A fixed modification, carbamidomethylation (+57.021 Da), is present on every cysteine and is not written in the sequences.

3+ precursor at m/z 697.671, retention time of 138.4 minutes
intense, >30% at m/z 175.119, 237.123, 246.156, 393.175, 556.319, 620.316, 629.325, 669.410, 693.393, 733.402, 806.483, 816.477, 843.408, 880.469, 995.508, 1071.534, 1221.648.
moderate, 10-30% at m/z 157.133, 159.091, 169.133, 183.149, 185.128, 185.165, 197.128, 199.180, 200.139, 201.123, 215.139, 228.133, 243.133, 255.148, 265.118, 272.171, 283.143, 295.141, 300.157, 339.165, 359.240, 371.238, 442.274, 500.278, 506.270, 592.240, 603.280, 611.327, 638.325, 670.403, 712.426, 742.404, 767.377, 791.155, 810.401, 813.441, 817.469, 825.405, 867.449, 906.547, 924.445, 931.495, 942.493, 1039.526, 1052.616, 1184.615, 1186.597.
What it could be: {"TYQLNFGGNTDFLNM[Oxidation]LAR": "almost certain"}
PTMs: oxidation on M15
Elemental formula: C92H139N25O29S
Share of listed intensity explained: 34%
Backbone bonds with an ion: 9 of 17
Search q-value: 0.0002
Observed mass: 2089.991 Da
Fragment ions:
y1 175.119
a2 237.123
y2 246.156
b2 265.118
y3 359.240
b3 393.175
y4-CH4SO 442.274
y5-CH4SO 556.319
b5-NH3 603.280
y6 733.402
b6 767.377
y7-CH4SO 816.477
y7 880.469
y8-CH4SO 931.495
y8 995.508

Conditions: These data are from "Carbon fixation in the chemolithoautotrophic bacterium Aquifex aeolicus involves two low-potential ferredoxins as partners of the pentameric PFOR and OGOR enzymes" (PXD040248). The origin of the sample is Aquifex aeolicus. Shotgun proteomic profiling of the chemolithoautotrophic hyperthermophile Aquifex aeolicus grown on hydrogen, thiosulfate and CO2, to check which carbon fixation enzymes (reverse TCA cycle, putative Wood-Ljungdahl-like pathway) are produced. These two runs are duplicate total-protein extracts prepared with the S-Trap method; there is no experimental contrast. enzyme=trypsin. The fragmentation method was HCD, and the measurements were made on Q Exactive.